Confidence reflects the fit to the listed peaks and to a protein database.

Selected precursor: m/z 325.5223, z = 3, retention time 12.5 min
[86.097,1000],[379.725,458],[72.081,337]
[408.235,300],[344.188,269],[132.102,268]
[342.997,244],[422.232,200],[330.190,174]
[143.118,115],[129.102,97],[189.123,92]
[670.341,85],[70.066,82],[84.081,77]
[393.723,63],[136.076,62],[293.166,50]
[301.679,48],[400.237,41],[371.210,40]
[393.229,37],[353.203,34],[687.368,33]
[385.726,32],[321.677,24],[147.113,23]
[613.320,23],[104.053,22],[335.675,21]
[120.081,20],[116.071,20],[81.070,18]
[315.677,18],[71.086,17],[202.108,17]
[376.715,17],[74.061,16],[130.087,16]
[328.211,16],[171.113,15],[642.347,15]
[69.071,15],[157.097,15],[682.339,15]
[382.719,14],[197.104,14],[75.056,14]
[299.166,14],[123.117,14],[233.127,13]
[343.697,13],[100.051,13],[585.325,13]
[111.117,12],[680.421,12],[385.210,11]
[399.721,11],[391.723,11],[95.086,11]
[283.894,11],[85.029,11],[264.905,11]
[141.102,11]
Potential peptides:
1. GRRPYGVGL	confident
Modifications: none | Molecular formula: C43H71N15O11 | Bond coverage: 4 of 8 | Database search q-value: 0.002 | From protein: Proteasome subunit alpha type-1 (PSMA1, P25786) | Taxon: Homo sapiens | Measured neutral mass: 973.545 Da | Residues whose order the peaks leave open: G1-Y5
Ion assignments:
[86.097,1000] [imm(L/I)],[379.725,458] [none],[72.081,337] [imm(V)]
[408.235,300] [none],[344.188,269] [b6(2+)],[132.102,268] [y1]
[342.997,244] [none],[422.232,200] [b8(2+)],[330.190,174] [none]
[143.118,115] [none],[129.102,97] [int GV-28],[189.123,92] [y2]
[670.341,85] [b6-17],[70.066,82] [imm(P)],[84.081,77] [none]
[393.723,63] [b7(2+)],[136.076,62] [imm(Y)],[293.166,50] [none]
[301.679,48] [none],[400.237,41] [none],[371.210,40] [none]
[393.229,37] [none],[353.203,34] [b3-17],[687.368,33] [b6]
[385.726,32] [none],[321.677,24] [none],[147.113,23] [none]
[613.320,23] [b5-17],[104.053,22] [none],[335.675,21] [b6-17(2+)]
[120.081,20] [none],[116.071,20] [none],[81.070,18] [none]
[315.677,18] [b5(2+)],[71.086,17] [none],[202.108,17] [none]
[376.715,17] [none],[74.061,16] [none],[130.087,16] [none]
[328.211,16] [none],[171.113,15] [y2-18],[642.347,15] [none]
[69.071,15] [none],[157.097,15] [int GV],[682.339,15] [none]
[382.719,14] [none],[197.104,14] [b2-17],[75.056,14] [none]
[299.166,14] [none],[123.117,14] [none],[233.127,13] [none]
[343.697,13] [none],[100.051,13] [none],[585.325,13] [none]
[111.117,12] [none],[680.421,12] [none],[385.210,11] [b7-17(2+)]
[399.721,11] [none],[391.723,11] [none],[95.086,11] [none]
[283.894,11] [none],[85.029,11] [none],[264.905,11] [none]
[141.102,11] [none]

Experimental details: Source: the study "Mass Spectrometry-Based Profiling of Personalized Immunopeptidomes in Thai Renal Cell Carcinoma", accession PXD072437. The specimen is from Homo sapiens. Experimental condition: material: kidney tumour tissue; clinical group: renal cell carcinoma; extract: HLA class I immunopeptides (W6/32 immunoprecipitation); fraction: 1. The spectra come from peptides that were not subjected to protease digestion. These spectra were measured on Q Exactive HF.